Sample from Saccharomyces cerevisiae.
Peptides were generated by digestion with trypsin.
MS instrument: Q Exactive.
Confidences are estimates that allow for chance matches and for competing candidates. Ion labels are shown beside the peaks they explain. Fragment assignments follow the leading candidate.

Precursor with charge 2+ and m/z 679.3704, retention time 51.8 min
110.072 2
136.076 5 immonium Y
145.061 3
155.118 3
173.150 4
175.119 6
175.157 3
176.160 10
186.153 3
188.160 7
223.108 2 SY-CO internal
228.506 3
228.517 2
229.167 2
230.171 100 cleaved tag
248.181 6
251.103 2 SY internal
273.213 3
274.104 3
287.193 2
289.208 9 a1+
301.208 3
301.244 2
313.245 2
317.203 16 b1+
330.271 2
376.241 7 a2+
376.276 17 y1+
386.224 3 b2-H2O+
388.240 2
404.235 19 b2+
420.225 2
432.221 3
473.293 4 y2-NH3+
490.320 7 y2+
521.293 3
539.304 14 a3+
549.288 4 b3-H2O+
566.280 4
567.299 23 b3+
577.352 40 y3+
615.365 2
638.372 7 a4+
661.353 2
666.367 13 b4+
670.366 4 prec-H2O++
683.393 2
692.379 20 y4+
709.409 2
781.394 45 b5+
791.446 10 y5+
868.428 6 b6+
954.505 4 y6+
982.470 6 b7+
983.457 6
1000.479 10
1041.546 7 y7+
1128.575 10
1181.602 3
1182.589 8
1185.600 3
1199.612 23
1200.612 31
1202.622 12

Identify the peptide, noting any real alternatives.
(tmt)-SSYVDSNK(tmt)
Estimated confidence: 99%
Alternatives: nothing close

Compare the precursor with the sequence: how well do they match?
Theory gives m/z 679.3718; the error is then -2.1 ppm.